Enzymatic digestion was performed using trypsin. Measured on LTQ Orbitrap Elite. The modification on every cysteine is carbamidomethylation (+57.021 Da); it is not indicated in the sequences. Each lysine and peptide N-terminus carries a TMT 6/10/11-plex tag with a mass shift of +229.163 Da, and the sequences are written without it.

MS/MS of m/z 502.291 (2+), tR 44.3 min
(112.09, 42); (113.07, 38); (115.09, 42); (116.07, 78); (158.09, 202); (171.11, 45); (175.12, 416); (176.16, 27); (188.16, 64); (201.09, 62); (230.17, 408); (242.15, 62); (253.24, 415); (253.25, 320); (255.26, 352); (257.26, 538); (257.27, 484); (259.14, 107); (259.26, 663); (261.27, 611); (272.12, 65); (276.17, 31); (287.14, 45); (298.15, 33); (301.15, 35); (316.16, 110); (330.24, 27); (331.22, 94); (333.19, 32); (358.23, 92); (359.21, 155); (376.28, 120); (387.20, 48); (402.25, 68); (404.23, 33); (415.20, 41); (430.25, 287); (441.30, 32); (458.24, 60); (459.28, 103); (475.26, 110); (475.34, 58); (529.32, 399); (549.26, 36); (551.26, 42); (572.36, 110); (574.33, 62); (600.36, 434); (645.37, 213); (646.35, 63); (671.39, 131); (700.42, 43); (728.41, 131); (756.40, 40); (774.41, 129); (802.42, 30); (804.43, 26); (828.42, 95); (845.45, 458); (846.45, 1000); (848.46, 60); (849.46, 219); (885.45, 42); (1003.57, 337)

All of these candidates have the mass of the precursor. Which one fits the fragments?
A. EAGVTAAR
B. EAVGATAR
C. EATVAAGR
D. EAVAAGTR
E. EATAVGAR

Result: D, EAVAAGTR. Counting the matched b and y ions gives 5 for A, 7 for B, 5 for C, 13 for D and 5 for E.

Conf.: almost certain
Labelled peaks: y1 at 175.12 | y2 at 276.17 | y3 at 333.19 | y4 at 404.23 | y5 at 475.26 | y6 at 574.33 | y7 at 645.37 | b1 at 359.21 | b2 at 430.25 | b3 at 529.32 | b4 at 600.36 | b5 at 671.39 | b6 at 728.41 | y1-NH3 at 158.09 | y2-NH3 at 259.14 | y3-NH3 at 316.16 | y4-NH3 at 387.20 | y5-NH3 at 458.24 | a1 at 331.22 | a2 at 402.25 | a4 at 572.36 | a6 at 700.42 | prec at 1003.57 | internal-AVA at 242.15 | internal-AAGT at 301.15 | imm(R-NH3) at 112.09 | whole tag at 230.17